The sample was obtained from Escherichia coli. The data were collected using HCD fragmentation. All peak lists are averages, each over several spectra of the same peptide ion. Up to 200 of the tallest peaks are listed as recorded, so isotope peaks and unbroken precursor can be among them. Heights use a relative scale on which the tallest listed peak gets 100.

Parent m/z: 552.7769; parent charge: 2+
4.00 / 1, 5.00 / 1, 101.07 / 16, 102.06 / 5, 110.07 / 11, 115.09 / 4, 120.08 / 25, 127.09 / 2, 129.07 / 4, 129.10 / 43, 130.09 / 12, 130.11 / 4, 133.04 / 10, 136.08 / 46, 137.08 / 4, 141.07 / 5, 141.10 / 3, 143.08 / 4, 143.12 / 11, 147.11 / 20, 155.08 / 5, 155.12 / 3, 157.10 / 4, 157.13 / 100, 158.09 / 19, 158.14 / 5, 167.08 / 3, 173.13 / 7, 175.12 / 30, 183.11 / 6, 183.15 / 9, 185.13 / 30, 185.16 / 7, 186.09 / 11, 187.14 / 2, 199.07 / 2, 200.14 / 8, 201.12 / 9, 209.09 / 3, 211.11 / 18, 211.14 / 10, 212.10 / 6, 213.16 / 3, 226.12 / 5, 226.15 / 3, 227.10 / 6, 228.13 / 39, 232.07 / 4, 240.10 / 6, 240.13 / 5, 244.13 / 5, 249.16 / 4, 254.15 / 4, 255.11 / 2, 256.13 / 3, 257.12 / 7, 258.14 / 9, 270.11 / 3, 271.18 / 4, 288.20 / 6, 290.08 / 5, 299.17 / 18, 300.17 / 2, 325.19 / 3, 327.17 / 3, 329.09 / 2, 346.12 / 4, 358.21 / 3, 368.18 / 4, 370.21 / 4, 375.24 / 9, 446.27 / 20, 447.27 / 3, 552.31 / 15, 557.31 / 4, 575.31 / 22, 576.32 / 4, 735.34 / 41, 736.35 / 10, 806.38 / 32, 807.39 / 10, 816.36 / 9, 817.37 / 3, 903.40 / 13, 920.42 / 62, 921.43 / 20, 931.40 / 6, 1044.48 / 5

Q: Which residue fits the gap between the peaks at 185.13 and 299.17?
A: The residue mass of asparagine (N) is 114.04, which matches the gap of 114.04.

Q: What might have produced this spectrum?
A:
  AINAC(cam)EASLR: firm

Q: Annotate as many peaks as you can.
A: 175.12: y1, 288.20: y2, 375.24: y3, 446.27: y4, 575.31: y5, 735.34: y6, 368.18: y6(2+), 806.38: y7, 920.42: y8, 185.13: b2, 299.17: b3, 370.21: b4, 158.09: y1-NH3, 358.21: y3-NH3, 557.31: y5-H2O, 903.40: y8-NH3, 157.13: a2, 271.18: a3, 173.13: SL-CO internal, 183.11: SL-H2O internal, 186.09: NA internal, 200.14: IN-CO internal, 201.12: SL internal, 228.13: IN internal, 232.07: AC(cam) internal, 290.08: C(cam)E internal, 346.12: NAC(cam) internal, 102.06: imm(E), 133.04: imm(C(cam)), 158.14: a2 M+1, 300.17: b3 M+1, 447.27: y4 M+1, 576.32: y5 M+1, 736.35: y6 M+1, 807.39: y7 M+1, 921.43: y8 M+1

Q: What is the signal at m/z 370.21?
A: Ion: b4. m/z: 370.21. Corresponds to the first 4 residues (AINA), charge 1+.

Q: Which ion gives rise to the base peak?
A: It is a2 at m/z 157.13: the first 2 residues (AI), charge 1+, minus CO.

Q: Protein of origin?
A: Methylglyoxal reductase YeaE (yeaE, P76234), residues 91 to 100.

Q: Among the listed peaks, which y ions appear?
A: y1, y2, y3, y4, y5, y6, y7 and y8.